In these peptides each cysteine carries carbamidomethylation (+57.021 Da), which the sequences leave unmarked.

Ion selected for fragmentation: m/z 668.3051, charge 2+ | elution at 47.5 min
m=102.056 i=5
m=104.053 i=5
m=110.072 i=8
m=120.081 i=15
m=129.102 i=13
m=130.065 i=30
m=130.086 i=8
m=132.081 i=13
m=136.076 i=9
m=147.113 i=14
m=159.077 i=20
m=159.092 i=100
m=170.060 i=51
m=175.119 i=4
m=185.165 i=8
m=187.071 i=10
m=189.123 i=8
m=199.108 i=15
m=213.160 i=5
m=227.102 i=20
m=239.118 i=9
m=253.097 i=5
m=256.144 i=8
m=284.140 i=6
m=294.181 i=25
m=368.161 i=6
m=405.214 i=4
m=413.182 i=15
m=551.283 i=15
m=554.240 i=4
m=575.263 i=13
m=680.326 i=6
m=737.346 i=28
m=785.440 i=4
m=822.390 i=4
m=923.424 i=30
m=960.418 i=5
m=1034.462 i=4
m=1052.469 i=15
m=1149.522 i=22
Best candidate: WPEWGEGAEFK
Confidence in the match: 99%
Alternative assignments: none
Formula: C64H82N14O18 | Error: +1.9 ppm | Intensity explained: 70% | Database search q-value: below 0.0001 | Source protein: M28-family zinc peptidase (CCNA_03205, A0A0H3CE84) | Protein positions: 529-539 | Taxon: Caulobacter vibrioides | Measured neutral mass: 1334.596 Da | Order taken from the database: G7-E9
Identified fragments: imm E (102.056) | imm F (120.081) | y1-H2O (129.102) | y1-NH3 (130.086) | y1 (147.113) | internal GE-CO (159.077) | imm W (159.092) | internal GE (187.071) | internal PE-CO (199.108) | internal PE (227.102) | a2 (256.144) | b2 (284.140) | y2 (294.181) | y3-H2O (405.214) | b3 (413.182) | y5 (551.283) | y10^2 (575.263) | y6 (680.326) | y7 (737.346) | y8 (923.424) | y9-H2O (1034.462) | y9 (1052.469) | y10 (1149.522)

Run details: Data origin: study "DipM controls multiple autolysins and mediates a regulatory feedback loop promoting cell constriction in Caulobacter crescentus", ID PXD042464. The sample under study is from Caulobacter vibrioides. Protein digestion was performed with trypsin. Instrument: Q Exactive Plus, HCD.